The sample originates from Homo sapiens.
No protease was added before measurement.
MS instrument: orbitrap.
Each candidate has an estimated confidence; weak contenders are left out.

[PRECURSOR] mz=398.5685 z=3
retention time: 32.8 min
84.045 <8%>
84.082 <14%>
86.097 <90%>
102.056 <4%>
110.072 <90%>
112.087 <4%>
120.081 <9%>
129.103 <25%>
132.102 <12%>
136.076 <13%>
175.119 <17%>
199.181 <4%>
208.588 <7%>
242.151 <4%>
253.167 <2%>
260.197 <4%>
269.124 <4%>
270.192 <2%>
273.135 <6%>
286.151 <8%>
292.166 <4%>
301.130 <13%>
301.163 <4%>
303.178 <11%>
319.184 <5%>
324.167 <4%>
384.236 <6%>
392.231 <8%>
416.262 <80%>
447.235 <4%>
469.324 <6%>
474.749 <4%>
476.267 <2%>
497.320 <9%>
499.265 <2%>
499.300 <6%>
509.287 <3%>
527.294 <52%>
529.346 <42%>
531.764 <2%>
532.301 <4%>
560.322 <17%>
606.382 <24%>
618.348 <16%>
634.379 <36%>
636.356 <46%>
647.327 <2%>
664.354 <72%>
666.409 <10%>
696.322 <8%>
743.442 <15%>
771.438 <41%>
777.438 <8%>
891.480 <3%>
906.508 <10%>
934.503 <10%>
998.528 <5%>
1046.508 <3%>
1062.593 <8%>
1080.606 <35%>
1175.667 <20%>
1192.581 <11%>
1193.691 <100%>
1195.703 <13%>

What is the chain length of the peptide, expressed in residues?
9 residues long.

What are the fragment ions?
84.082,immonium K-NH3
86.097,immonium L/I
110.072,immonium H
112.087,immonium R-NH3
132.102,y1
136.076,immonium Y
253.167,b2-NH3
260.197,y2
270.192,b2
384.236,b3
469.324,a4
497.320,b4
560.322,y4
606.382,a5
634.379,b5
743.442,a6
771.438,b6
906.508,a7
934.503,b7
1062.593,b8
1080.606,y8
1193.691,precursor

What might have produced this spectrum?
IRNLHHYKL (secure, 99%)